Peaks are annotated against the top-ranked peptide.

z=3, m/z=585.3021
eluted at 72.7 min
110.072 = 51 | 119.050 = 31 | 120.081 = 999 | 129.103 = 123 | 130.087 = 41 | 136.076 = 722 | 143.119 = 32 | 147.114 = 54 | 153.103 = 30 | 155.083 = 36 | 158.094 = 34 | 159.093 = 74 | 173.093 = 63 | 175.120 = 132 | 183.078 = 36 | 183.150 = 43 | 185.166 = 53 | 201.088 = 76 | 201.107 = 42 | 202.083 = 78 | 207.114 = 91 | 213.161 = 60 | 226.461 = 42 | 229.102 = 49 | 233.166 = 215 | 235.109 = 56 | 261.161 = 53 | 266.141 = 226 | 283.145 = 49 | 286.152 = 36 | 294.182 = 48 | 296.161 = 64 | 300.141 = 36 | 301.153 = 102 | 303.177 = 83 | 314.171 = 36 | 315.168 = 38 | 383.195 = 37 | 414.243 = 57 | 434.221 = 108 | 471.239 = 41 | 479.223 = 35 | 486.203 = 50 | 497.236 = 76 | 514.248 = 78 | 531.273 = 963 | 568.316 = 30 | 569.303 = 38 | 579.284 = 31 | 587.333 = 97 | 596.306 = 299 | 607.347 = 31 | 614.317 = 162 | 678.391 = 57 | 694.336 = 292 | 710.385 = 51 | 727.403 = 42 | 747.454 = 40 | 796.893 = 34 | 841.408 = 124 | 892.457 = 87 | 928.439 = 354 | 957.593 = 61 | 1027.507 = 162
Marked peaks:
120.081: Imm-F
136.076: Imm-Y
158.094: y1-NH3
173.093: a2
175.120: y1
183.078: b2-H2O
185.166: internal VL-CO
201.088: b2
201.107: internal PM-CO
202.083: internal SN
207.114: internal SF-CO
213.161: internal VL
229.102: internal PM
235.109: internal SF
266.141: y5^2+
286.152: y3-NH3
296.161: b3-H2O
300.141: internal PMA
301.153: internal SNV
303.177: y3
314.171: b3
315.168: internal LSN
383.195: b4-H2O
434.221: y4
497.236: b5-H2O
531.273: y5
596.306: b6-H2O
614.317: b6
694.336: y6
727.403: b7
841.408: y7
928.439: y8
1027.507: y9
Top candidate: EALSNVLVSFYPMAGR
Reliability: 99%
Modified residues: none; Elemental formula: C79H124N20O23S; Share of listed intensity explained: 77%; Bonds covered: 11 of 15; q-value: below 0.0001; Neutral mass: 1752.884 Da

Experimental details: Protease for the digest: trypsin. Fragmented using HCD.